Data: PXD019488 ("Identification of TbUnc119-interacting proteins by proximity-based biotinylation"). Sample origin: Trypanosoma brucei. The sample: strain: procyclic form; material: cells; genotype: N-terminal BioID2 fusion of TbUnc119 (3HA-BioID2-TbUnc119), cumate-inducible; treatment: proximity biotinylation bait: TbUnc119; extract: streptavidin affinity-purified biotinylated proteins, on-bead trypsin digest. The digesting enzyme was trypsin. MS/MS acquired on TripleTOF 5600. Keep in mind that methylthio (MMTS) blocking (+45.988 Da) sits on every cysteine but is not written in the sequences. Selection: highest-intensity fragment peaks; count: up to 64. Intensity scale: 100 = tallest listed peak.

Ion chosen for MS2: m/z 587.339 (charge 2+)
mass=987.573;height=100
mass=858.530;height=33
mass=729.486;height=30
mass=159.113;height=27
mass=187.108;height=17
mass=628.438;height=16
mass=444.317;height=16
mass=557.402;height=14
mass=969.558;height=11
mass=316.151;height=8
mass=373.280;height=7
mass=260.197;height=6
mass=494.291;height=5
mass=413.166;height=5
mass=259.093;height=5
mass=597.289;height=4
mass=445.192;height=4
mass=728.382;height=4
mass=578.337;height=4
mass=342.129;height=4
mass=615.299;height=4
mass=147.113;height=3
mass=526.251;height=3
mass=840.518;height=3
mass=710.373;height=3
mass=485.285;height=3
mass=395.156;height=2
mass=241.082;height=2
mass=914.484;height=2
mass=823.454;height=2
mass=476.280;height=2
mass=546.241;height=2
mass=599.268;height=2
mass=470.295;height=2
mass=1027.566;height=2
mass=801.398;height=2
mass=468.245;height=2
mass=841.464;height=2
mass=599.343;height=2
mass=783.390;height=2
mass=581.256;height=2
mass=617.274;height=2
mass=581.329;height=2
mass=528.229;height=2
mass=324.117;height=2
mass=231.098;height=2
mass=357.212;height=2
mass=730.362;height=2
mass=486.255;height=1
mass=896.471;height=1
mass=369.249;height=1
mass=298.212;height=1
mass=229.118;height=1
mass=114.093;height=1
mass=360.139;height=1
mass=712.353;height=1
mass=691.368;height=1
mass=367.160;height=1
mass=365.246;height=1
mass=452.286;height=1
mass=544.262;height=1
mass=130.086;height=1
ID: SVEETALALIK
Posterior probability: 0.99
Theoretical neutral mass: 1172.6653 Da
Intensity explained: 88%
Backbone bonds with an ion: 9 of 10
Protein: Nucleosome assembly protein-like protein (Tb09.160.4240, Q38EY2)
Residues: 366-376
Taxon: Trypanosoma brucei
Measured neutral mass: 1172.663 Da
Order not shown by the fragments: S1-V2
Peak annotations: 130.086 (y1-NH3) | 147.113 (y1) | 159.113 (a2) | 187.108 (b2) | 229.118 (int(VE)) | 231.098 (int(ET)) | 241.082 (int(EE-H2O)) | 259.093 (int(EE)) | 260.197 (y2) | 298.212 (int(LAL)) | 316.151 (b3) | 342.129 (int(EET-H2O)) | 357.212 (int(TALA)) | 360.139 (int(EET)) | 365.246 (y7²⁺) | 369.249 (int(ALAL)) | 373.280 (y3) | 444.317 (y4) | 445.192 (b4) | 485.285 (y9-H2O²⁺) | 494.291 (y9²⁺) | 528.229 (b5-H2O) | 546.241 (b5) | 557.402 (y5) | 578.337 (precursor-H2O²⁺) | 599.268 (b6-H2O) | 617.274 (b6) | 628.438 (y6) | 712.353 (b7-H2O) | 729.486 (y7) | 730.362 (b7) | 783.390 (b8-H2O) | 801.398 (b8) | 840.518 (y8-H2O) | 858.530 (y8) | 896.471 (b9-H2O) | 914.484 (b9) | 969.558 (y9-H2O) | 987.573 (y9) | 1027.566 (b10)